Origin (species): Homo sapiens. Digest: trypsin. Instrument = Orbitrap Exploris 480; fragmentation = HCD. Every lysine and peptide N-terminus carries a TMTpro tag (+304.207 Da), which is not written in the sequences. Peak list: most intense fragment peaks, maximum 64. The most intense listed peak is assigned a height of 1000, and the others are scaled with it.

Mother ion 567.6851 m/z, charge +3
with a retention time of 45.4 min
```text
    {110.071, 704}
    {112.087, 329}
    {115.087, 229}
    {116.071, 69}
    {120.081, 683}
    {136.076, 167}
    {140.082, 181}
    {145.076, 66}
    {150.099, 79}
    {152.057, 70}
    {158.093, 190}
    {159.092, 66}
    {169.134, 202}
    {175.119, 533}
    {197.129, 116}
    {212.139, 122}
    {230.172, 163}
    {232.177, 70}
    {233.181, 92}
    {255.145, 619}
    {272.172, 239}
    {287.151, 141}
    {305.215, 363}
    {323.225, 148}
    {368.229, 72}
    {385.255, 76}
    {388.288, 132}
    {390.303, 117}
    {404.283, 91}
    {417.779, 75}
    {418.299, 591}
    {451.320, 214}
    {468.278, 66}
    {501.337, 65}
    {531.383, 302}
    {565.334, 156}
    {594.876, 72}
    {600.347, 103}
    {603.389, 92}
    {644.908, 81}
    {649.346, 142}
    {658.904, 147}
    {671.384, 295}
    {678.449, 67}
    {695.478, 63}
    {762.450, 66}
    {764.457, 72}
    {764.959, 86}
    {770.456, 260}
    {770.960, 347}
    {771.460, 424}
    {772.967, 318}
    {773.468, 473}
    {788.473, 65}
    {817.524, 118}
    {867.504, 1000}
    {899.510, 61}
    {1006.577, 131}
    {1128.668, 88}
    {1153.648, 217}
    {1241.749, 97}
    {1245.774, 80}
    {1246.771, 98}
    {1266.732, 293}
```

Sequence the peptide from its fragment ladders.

At charge 3+, a precursor m/z of 567.6851 gives a neutral mass of 1700.033 Da.

Starting from water plus a proton (19.018), the y series reads from the C-terminus:
y1 175.119: +156.101 = R
y2 272.172: +97.053 = P
y3 385.255: +113.083 = L/I
y5 600.347: +215.092 = tentatively N + T, or Q + S, order unknown
y6 671.384: +71.037 = A
y7 770.456: +99.072 = V
y8 867.504: +97.048 = P
Between the last y ion and the whole peptide (MH+): 833.54 = an open gap

Beginning at a proton (1.007), read the b ions from the N-terminus:
b1 418.299: +417.292 = L/I with the terminal +304.21
b2 531.383: +113.084 = L/I
b3 678.449: +147.066 = F

From b 678.449, y 867.504 and the neutral mass: 156.10 = R

Putting the steps together: LLFRPVA(215.092 Da)LPR. This is not a full sequence. I and L are not distinguished.

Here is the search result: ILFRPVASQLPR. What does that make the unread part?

215.092 Da is SQ, whose residues add up to 215.091.
Calculated mass 1700.042 Da; observed 1700.033 Da.

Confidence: firm, 99%
Assigned peaks: 112.087 is immonium R-NH3 | 120.081 is immonium F | 158.093 is y1-NH3 | 169.134 is PV-CO internal | 175.119 is y1 | 197.129 is PV internal | 255.145 is y2-NH3 | 272.172 is y2 | 305.215 is tag ion | 368.229 is y3-NH3 | 385.255 is y3 | 390.303 is a1 | 417.779 is b4²⁺ | 418.299 is b1 | 531.383 is b2 | 594.876 is b8²⁺ | 600.347 is y5 | 658.904 is b9²⁺ | 671.384 is y6 | 678.449 is b3 | 770.456 is y7 | 817.524 is b4-NH3 | 867.504 is y8 | 1006.577 is y9-NH3 | 1153.648 is y10-NH3 | 1266.732 is y11-NH3